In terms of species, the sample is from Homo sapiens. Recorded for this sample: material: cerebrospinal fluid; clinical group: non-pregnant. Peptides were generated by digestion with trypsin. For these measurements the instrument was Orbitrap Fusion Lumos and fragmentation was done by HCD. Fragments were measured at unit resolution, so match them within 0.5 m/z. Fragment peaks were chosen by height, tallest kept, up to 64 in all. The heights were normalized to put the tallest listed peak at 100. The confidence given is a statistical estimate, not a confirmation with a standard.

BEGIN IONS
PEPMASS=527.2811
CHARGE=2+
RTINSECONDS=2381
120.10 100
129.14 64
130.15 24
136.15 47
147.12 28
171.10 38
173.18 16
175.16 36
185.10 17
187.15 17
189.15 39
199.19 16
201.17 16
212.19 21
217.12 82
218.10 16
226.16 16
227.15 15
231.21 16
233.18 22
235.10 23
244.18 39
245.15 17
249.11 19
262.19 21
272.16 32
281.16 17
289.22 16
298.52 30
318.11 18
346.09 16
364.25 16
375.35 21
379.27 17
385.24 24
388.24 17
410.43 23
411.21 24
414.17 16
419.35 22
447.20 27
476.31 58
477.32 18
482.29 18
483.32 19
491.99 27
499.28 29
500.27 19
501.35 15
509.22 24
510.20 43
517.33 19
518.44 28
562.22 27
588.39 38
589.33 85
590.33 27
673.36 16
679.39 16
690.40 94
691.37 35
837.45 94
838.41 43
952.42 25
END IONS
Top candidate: AYEKAEKSK (prob. 0.65); else SRVSASHGPR (prob. 0.05)
More than one peptide fits the precursor and some of the fragments.
Precursor neutral mass: 1052.548 Da
Explained peaks, assuming the first:
y1-H2O 129.14
imm. Y 136.15
y1 147.12
b2 235.10
b3-H2O 346.09
b3 364.25
y7(2+) 410.43
y8(2+) or b4 491.99
precursor-H2O(2+) 518.44
y5 562.22
y6-NH3 673.36
y6 690.40
y6 isotope 691.37